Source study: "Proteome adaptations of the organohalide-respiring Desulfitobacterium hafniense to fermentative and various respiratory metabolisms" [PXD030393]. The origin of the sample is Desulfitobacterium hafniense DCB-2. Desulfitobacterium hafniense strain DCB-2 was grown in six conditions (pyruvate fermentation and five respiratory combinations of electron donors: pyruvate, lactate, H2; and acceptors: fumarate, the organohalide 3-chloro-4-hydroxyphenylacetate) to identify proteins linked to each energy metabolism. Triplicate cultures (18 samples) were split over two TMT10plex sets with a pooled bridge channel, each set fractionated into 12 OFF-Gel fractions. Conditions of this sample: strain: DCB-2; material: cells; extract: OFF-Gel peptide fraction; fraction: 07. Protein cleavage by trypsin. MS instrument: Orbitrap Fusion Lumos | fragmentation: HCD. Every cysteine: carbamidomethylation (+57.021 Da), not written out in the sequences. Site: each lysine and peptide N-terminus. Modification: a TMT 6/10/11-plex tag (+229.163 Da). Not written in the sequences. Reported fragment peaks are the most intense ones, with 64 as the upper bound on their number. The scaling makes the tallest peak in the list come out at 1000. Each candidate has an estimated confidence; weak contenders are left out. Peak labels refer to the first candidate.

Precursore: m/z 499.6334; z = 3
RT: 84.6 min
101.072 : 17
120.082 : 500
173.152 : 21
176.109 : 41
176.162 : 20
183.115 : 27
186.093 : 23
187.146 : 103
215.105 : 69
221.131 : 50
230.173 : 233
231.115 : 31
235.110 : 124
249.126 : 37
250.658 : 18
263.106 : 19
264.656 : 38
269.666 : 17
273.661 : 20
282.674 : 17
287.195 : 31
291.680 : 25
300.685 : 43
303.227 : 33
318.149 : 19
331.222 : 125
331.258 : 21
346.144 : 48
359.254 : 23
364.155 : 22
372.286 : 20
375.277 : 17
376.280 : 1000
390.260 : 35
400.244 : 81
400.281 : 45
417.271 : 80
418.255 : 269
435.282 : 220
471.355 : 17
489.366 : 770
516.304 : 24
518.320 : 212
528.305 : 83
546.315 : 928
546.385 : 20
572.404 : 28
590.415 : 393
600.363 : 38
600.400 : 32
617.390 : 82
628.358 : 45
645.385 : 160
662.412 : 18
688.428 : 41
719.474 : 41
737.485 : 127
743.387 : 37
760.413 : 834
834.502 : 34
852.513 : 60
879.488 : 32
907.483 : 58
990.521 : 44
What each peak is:
y1: 376.28
y2: 489.37
y3: 590.42
y4: 737.49
y5: 852.51
b1: 331.22
b2: 418.26
b3: 546.32
b4: 645.39
b5: 760.41
b6: 907.48
y1-NH3: 359.25
y2-H2O: 471.36
y3-H2O: 572.40
y3-NH3++: 287.20
y4-H2O: 719.47
y5-H2O: 834.50
b2-H2O: 400.24
b3-H2O: 528.31
b4-NH3: 628.36
b5-NH3: 743.39
b7-H2O: 990.52
a1: 303.23
a2: 390.26
a3: 518.32
a4: 617.39
a6: 879.49
internal-VD: 215.11
internal-FT-CO: 221.13
internal-FT-H2O: 231.12
internal-DF-CO: 235.11
internal-FT: 249.13
internal-DF: 263.11
internal-DFT-H2O: 346.14
internal-DFT: 364.16
imm(Q): 101.07
imm(F): 120.08
cleaved tag: 230.17
First choice: TSQVDFTLK
Posterior probability: 99%
Chemical formula: C62[13C]8H115N13[15N]2O20
Calculated monoisotopic mass: 1495.8652 Da
Cleavages seen: 8 of 8
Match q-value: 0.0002
From protein: Putative cell wall binding repeat 2-containing protein (Dhaf_4483, B8FWI6)
Taxon: Desulfitobacterium hafniense
Order taken from the database: none